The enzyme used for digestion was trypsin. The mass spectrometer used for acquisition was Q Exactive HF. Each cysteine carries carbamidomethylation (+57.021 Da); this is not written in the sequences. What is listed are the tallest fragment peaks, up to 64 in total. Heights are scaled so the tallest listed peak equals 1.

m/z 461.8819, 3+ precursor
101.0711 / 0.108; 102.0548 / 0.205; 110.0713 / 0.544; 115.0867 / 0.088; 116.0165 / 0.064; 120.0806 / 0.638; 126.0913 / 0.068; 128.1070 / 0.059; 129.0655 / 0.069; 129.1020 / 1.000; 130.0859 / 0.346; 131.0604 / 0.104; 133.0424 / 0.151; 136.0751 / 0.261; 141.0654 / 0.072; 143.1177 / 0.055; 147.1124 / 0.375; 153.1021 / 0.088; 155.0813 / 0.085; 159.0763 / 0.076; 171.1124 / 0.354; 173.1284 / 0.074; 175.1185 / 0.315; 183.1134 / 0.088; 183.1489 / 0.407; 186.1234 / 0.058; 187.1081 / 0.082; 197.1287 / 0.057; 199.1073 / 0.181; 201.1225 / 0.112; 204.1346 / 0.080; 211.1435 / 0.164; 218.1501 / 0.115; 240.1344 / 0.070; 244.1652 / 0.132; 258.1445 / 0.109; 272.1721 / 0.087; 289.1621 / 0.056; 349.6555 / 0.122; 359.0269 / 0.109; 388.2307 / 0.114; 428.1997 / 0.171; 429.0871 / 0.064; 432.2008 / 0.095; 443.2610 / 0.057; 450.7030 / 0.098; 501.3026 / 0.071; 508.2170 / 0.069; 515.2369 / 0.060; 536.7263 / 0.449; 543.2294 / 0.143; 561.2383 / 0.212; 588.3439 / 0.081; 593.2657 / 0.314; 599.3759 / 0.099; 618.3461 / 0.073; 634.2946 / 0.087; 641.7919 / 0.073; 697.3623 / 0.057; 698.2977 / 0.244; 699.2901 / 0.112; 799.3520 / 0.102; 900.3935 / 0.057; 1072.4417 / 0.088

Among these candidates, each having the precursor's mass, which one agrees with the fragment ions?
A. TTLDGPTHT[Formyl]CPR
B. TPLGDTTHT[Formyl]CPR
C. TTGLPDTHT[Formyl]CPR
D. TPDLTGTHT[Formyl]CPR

It's B: TPLGDTTHT[Formyl]CPR.

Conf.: highly likely
Annotation:
175.1185 → y1
272.1721 → y2
432.2008 → y3
561.2383 → y4
698.2977 → y5
349.6555 → y5²⁺
799.3520 → y6
900.3935 → y7
450.7030 → y7²⁺
508.2170 → y8²⁺
1072.4417 → y9
536.7263 → y9²⁺
593.2657 → y10²⁺
641.7919 → y11²⁺
428.1997 → y11³⁺
199.1073 → b2
543.2294 → y4-H2O
171.1124 → a2
110.0713 → imm H
133.0424 → imm C(cam)